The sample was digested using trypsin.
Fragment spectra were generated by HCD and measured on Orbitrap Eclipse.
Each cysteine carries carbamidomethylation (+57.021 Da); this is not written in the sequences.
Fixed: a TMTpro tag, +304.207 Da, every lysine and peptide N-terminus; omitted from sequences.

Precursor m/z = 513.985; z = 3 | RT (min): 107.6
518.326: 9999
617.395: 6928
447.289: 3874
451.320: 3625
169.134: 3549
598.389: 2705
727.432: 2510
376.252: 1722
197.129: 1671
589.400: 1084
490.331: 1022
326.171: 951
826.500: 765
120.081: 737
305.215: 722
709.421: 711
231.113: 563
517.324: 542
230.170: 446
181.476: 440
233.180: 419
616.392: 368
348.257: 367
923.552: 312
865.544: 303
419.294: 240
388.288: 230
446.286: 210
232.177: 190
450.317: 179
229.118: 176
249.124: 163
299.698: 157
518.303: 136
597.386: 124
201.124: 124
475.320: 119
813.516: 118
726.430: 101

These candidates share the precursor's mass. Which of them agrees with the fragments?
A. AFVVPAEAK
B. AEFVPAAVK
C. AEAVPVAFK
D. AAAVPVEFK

AAAVPVEFK, listed as D. A count of matched b and y ions gives 2 for A, 3 for B, 6 for C and 11 for D.

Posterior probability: 99%
Fragment annotation:
b3: 518.326
b4: 617.395
b2: 447.289
y1: 451.320
int(VP-28): 169.134
y2: 598.389
y3: 727.432
b1: 376.252
int(VP): 197.129
a4: 589.400
a3: 490.331
int(PVE): 326.171
y4: 826.500
F immonium: 120.081
tag ion: 305.215
y3-18: 709.421
a1: 348.257
y5: 923.552
a2: 419.294
int(VE): 229.118
y2(2+): 299.698
int(VE-28): 201.124
b6: 813.516